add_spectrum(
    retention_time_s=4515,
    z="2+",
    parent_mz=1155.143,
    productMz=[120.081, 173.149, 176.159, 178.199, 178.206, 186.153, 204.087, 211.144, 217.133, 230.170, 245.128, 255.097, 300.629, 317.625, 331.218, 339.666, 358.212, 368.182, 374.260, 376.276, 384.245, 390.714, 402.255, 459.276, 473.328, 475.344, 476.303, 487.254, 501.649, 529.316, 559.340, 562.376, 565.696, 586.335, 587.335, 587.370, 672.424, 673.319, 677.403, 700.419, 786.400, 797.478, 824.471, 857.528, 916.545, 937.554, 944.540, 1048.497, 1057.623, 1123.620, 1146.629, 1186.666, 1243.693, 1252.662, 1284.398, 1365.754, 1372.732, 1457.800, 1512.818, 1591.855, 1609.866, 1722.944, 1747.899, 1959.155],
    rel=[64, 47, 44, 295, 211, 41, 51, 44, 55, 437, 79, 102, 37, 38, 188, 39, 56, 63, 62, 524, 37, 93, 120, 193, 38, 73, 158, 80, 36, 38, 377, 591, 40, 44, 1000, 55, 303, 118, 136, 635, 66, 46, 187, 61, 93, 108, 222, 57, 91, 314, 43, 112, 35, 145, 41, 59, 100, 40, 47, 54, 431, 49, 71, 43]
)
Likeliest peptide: (+229.16)-TAGQLPFLEGEIFDSVK(+229.16) [0.99]
PTMs: a TMT 6/10/11-plex tag on the N-terminus and a TMT 6/10/11-plex tag on K17
Calculated monoisotopic mass: 2308.2720 Da
Matched intensity: 81%
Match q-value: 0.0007
Species: Mus musculus
Order not shown by the fragments: none
Annotated peaks:
120.08 → immonium F
211.14 → internal-LP
217.13 → internal-PF-CO
230.17 → whole tag
245.13 → internal-PF
331.22 → b1
358.21 → internal-LPF
374.26 → a2
376.28 → y1
384.25 → b2-H2O
402.26 → b2
459.28 → b3
475.34 → y2
487.25 → internal-PFLE
559.34 → a4
562.38 → y3
587.34 → b4
672.42 → a5
673.32 → internal-PFLEGE
677.40 → y4
700.42 → b5
797.48 → b6
824.47 → y5
916.55 → a7
937.55 → y6
944.54 → b7
1057.62 → b8
1123.62 → y8
1146.63 → precursor-NH3^2
1186.67 → b9
1243.69 → b10
1252.66 → y9
1365.75 → y10
1372.73 → b11
1512.82 → y11
1591.86 → y12-H2O
1609.87 → y12
1722.94 → y13
1747.90 → b14

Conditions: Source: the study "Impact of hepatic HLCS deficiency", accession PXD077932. The sample is from Mus musculus. Sample details: run type: fraction series; material: liver; genotype: Hlcs floxed; time: 24 h fasted; tmt mix: eGFP-injected control and iCre-injected Hlcs liver knockout; fraction: 8. Digestion protease: trypsin. The spectra come from Orbitrap Fusion Lumos, and fragmentation was by HCD.